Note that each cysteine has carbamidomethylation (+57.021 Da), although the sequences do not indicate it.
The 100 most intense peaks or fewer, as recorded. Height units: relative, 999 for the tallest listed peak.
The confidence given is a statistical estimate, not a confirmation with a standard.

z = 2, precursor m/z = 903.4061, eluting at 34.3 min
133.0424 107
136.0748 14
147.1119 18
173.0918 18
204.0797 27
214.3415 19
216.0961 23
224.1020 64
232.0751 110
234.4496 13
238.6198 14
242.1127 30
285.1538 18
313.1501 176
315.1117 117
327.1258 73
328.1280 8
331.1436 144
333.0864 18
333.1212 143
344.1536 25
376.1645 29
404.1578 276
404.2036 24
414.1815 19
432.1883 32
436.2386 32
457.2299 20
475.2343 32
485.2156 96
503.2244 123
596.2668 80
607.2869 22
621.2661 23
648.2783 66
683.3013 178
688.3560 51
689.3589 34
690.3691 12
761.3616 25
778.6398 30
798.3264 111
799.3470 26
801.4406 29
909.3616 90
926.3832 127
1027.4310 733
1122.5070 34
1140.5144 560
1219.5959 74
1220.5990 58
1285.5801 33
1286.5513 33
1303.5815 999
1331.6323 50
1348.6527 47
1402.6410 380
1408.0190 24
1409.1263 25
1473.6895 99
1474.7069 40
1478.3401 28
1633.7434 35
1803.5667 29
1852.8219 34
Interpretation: ATCAVYLTQDSCTTSK - 0.99
Mods: only the fixed ones
Molecular formula: C73H120N20O29S2
Calculated mass: 1804.7972 Da
Precursor mass error: +0.3 ppm
Intensity explained: 80%
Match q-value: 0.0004
Neutral mass: 1804.798 Da
Explained peaks: [(147.1119, "y(1)"), (436.2386, "y(4)"), (596.2668, "y(5)"), (683.3013, "y(6)"), (798.3264, "y(7)"), (926.3832, "y(8)"), (1027.4310, "y(9)"), (1140.5144, "y(10)"), (1303.5815, "y(11)"), (1402.6410, "y(12)"), (1473.6895, "y(13)"), (173.0918, "b(2)"), (333.1212, "b(3)"), (404.1578, "b(4)"), (503.2244, "b(5)"), (909.3616, "y(8)-NH3"), (1122.5070, "y(10)-H2O"), (1285.5801, "y(11)-H2O"), (1286.5513, "y(11)-NH3"), (315.1117, "b(3)-H2O"), (485.2156, "b(5)-H2O"), (648.2783, "b(6)-H2O"), (761.3616, "b(7)-H2O"), (376.1645, "a(4)"), (475.2343, "a(5)"), (204.0797, "internal CA-CO"), (232.0751, "internal CA"), (331.1436, "internal CAV"), (432.1883, "internal TCAV"), (133.0424, "Imm-C(cam)"), (136.0748, "Imm-Y")]

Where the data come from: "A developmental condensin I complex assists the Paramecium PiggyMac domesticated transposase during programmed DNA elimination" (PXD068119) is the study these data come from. The analysed material came from Paramecium tetraurelia. Digestion: trypsin. Mass spectrometer used: timsTOF Pro 2.